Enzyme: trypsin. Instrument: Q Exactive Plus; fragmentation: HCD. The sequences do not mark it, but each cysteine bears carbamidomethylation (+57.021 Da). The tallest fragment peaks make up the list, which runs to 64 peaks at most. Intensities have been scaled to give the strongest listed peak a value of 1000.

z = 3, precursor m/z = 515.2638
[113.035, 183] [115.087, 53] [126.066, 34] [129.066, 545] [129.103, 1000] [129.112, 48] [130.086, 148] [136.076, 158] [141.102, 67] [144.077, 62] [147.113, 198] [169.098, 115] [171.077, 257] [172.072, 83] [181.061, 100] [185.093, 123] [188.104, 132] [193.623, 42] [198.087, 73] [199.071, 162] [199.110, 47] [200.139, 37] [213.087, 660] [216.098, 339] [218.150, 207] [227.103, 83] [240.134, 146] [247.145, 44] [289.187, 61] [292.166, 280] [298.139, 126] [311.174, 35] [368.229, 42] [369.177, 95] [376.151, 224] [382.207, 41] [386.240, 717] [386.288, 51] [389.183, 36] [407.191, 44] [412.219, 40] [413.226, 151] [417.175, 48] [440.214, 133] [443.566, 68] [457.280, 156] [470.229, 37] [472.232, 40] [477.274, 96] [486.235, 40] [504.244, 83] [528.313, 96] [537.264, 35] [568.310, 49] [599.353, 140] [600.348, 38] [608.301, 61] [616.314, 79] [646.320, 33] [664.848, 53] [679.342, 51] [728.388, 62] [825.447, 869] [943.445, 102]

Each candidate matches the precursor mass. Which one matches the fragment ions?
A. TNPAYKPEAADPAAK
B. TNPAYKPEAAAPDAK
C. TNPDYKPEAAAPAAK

C fits best.

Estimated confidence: almost certain, 99%
Marked peaks: 129.103 [y1-H2O], 130.086 [y1-NH3], 136.076 [immonium Y], 141.102 [AP-CO internal], 147.113 [y1], 169.098 [AP internal], 185.093 [PD-CO internal], 188.104 [a2], 193.623 [y4(2+)], 198.087 [b2-H2O], 199.071 [b2-NH3], 200.139 [y2-H2O], 213.087 [PD internal], 216.098 [b2], 218.150 [y2], 227.103 [PE internal], 240.134 [AAP internal], 289.187 [y3], 292.166 [YK internal], 298.139 [PEA internal], 311.174 [AAAP internal], 368.229 [y4-H2O], 369.177 [PEAA internal], 376.151 [PDY internal], 386.240 [y4], 407.191 [DYK internal], 413.226 [y9(2+)], 440.214 [PEAAA internal], 443.566 [y13(3+)], 457.280 [y5], 477.274 [y10(2+)], 504.244 [PDYK internal], 528.313 [y6], 537.264 [PEAAAP internal], 599.353 [y7], 616.314 [y12(2+)], 664.848 [y13(2+)], 728.388 [y8], 825.447 [y9]